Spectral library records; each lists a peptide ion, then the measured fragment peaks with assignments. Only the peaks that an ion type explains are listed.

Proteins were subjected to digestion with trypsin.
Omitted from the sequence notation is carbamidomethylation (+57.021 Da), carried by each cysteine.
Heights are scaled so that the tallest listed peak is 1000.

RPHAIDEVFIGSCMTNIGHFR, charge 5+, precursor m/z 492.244
175.1189 : 267 = y1
195.0876 : 43 = int(GH)
216.0984 : 65 = int(TN)
233.0946 : 37 = int(MT)
245.0756 : 127 = int(DE)
248.0705 : 86 = int(SC)
254.1614 : 450 = b2
287.0811 : 216 = int(GSC-H2O)
300.1548 : 76 = int(AID)
305.0905 : 132 = int(GSC)
322.1884 : 279 = y2
347.1375 : 31 = int(MTN)
391.2183 : 81 = b3
410.2090 : 162 = b7++
437.2165 : 32 = int(HAID)
451.2278 : 87 = b8-NH3++
459.2465 : 143 = y3
459.7418 : 101 = b8++
462.2576 : 121 = b4
499.2357 : 31 = y4-NH3
516.2679 : 844 = y4
575.3400 : 109 = b5
629.3498 : 255 = y5
640.2904 : 35 = y11++
690.3710 : 338 = b6
726.3678 : 72 = y6-NH3
743.3947 : 384 = y6
791.4178 : 84 = a7
801.4086 : 97 = b7-H2O
819.4105 : 1000 = b7
827.4249 : 35 = y7-NH3
844.4432 : 617 = y7
890.4838 : 120 = a8
918.4810 : 660 = b8
975.4871 : 229 = y8
1065.5454 : 121 = b9
Confidence: 0.99